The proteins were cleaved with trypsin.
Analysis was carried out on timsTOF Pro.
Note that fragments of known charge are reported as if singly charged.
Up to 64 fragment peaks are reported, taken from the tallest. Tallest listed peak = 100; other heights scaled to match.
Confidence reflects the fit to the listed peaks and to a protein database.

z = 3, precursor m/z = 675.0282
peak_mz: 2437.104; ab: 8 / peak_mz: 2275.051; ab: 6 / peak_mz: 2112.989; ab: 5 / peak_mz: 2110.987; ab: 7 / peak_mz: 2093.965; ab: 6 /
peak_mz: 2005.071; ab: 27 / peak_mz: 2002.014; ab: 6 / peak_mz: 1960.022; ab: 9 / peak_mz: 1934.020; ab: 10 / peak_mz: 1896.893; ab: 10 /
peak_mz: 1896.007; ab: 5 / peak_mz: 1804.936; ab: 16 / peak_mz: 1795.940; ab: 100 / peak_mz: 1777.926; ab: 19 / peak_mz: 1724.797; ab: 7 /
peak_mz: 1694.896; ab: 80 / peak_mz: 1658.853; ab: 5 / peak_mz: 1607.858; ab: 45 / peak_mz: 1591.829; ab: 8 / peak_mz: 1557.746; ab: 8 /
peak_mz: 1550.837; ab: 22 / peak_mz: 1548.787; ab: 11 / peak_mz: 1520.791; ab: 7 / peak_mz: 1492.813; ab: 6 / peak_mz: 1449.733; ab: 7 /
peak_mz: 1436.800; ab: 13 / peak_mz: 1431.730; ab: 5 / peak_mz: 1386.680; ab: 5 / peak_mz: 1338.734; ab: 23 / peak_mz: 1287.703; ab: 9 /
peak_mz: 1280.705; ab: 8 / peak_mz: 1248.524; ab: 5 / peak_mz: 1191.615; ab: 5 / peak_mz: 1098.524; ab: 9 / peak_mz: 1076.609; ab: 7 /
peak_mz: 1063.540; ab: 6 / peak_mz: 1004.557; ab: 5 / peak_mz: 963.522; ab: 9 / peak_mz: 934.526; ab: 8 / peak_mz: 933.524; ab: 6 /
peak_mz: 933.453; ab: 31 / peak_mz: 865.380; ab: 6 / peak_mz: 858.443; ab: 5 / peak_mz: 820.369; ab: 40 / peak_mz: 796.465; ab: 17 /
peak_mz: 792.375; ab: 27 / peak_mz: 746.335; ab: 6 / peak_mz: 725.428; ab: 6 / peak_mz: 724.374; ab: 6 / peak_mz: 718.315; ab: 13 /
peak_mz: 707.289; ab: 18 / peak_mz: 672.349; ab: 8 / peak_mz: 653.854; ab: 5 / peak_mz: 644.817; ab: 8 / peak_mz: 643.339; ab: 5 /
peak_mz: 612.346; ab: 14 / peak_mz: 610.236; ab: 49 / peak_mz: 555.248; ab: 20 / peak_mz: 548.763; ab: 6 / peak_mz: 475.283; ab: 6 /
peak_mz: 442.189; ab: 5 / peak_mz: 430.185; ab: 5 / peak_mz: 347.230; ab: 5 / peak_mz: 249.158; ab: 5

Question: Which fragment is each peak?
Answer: y17 = 1795.94, y16 = 1694.90, y15 = 1607.86, y14 = 1550.84, y17-H2O = 1777.93, y7 = 796.47, y5 = 612.35, y13 = 1436.80, b16 = 1548.79, y19-H2O = 1934.02, y11 = 1280.71, a16 = 1520.79, y6 = 725.43, y8 = 933.52, y4 = 475.28, y3 = 347.23, y9 = 1004.56

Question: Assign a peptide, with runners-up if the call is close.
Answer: AGVTSGNVGYLAHAIHQVTK
Match confidence: 99%
Could also be: n/a

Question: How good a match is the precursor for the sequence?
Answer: Calculated m/z: 675.0288; error: -0.9 ppm.

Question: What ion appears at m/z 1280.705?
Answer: At m/z 1280.705 the ion is y11, which denotes the last 11 residues (YLAHAIHQVTK), charge 1+.